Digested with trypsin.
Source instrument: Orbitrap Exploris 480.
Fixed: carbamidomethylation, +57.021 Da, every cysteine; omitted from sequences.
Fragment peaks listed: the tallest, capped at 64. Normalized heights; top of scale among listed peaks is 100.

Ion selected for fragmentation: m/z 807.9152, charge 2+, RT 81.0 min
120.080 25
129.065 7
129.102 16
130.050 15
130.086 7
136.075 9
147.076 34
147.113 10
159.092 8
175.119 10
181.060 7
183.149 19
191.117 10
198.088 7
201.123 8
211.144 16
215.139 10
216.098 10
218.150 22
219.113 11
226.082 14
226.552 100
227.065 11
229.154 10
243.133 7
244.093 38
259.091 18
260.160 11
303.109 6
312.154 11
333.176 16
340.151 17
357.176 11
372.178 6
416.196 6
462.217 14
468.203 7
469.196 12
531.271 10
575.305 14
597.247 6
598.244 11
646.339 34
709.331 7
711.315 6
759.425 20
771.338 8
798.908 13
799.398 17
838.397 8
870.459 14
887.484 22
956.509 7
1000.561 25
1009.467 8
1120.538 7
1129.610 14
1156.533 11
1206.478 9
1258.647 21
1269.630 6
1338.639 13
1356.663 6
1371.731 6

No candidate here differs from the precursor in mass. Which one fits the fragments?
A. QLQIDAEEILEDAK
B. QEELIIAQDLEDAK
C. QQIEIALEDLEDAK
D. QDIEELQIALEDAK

D. The matched b and y ions number 5 for A, 5 for B, 5 for C and 14 for D.

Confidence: 99%
Peak identities: 129.10 y1-H2O | 130.09 y1-NH3 | 147.11 y1 | 201.12 y2-NH3 | 215.14 int. IE-CO | 216.10 a2 | 218.15 y2 | 226.08 b2-H2O | 227.07 b2-NH3 | 243.13 int. IE | 244.09 b2 | 259.09 int. EE | 333.18 y3 | 340.15 b3-NH3 | 357.18 b3 | 372.18 int. IEE | 462.22 y4 | 468.20 b4-H2O | 469.20 b4-NH3 | 575.31 y5 | 597.25 b5-H2O | 646.34 y6 | 711.32 b6-NH3 | 759.43 y7 | 798.91 p-H2O^2 | 799.40 p-NH3^2 | 838.40 b7-H2O | 870.46 y8-NH3 | 887.48 y8 | 1000.56 y9 | 1129.61 y10 | 1258.65 y11 | 1371.73 y12